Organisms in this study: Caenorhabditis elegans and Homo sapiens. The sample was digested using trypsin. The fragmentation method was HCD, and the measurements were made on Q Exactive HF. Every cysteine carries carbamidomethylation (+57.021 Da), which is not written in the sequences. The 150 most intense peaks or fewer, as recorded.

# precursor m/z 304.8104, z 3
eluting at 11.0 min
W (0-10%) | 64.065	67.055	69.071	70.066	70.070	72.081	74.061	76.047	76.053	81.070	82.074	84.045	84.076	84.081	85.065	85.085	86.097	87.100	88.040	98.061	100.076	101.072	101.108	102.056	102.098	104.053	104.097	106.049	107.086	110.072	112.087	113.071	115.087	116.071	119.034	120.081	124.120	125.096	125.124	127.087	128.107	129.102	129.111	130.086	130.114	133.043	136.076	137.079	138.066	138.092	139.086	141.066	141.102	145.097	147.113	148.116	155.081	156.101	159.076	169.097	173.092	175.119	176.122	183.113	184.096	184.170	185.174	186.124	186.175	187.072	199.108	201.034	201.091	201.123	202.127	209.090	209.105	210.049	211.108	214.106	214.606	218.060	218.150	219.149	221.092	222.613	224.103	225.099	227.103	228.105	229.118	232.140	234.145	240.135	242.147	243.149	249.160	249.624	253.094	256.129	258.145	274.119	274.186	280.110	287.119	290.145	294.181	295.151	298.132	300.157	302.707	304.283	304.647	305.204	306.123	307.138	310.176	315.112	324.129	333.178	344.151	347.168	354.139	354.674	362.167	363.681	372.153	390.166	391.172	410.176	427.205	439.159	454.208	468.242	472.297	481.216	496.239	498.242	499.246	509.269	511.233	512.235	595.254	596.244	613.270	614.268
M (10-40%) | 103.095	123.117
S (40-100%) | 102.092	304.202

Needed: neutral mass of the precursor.
911.409 Da, calculated as (m/z − 1.00728) × 3.

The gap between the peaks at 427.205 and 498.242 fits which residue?
A residue mass of 71.037, that of alanine (A), matches the observed gap of 71.037.

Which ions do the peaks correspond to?
86.097 immonium L/I
87.100 immonium L/I M+1
88.040 immonium D
110.072 immonium H
112.087 immonium R-NH3
159.076 a_2
175.119 y_1
176.122 y_1 M+1
187.072 b_2
214.106 y_3++
214.606 y_3++ M+1
249.624 y_4++
290.145 y_2
298.132 y_5-H2O++
300.157 b_3
307.138 y_5++
354.674 y_6-H2O++
363.681 y_6++
410.176 y_3-NH3
427.205 y_3
481.216 y_4-NH3
498.242 y_4
499.246 y_4 M+1
595.254 y_5-H2O
596.244 y_5-NH3
613.270 y_5
614.268 y_5 M+1

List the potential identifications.
ADLDAHDR (confidence 99%)

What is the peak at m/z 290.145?
The peak at m/z 290.145 is the ion y_2, which here means the last 2 residues (DR), charge 1+.

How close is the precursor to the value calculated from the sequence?
By calculation the m/z is 304.8105, which means an error of -0.4 ppm.